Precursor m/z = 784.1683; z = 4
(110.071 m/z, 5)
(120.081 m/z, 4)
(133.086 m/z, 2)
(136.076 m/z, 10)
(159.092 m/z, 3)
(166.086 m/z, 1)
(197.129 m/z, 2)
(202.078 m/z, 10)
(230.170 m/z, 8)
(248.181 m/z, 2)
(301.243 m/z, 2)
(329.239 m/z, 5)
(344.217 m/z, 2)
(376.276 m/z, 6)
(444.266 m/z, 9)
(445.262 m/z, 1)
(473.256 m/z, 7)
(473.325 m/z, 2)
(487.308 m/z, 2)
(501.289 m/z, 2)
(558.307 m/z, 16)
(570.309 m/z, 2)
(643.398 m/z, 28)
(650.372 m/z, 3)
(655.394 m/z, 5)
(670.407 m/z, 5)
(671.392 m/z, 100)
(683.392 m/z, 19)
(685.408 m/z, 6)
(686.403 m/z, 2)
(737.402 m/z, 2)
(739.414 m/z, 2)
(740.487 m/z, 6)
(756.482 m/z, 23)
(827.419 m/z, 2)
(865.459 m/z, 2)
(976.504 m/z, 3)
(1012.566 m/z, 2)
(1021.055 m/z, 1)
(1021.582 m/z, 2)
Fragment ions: 136.076 immonium Y, 230.170 tag ion, 376.276 y1, 110.071 immonium H, 650.372 b4, 487.308 b3, 737.402 b5, 865.459 b6, 739.414 y10^2
Match: [+229.1629]-GISYSQTQSGAYALLLEHEETHIK[+229.1629], probability 0.90
Elemental formula: C134[13C]8H223N33[15N]2O44
Calculated monoisotopic mass: 3132.6497 Da
Error: -1.8 ppm
Matched intensity: 12%
Backbone bonds with an ion: 6 of 23

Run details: The sample was sourced from Chryseobacterium sp. P567. The sample: strain: WX1; material: cells; time: 24 h; medium: doxycycline degradation medium. For digestion, trypsin was used. Instrument = Orbitrap Exploris 480; fragmentation = HCD.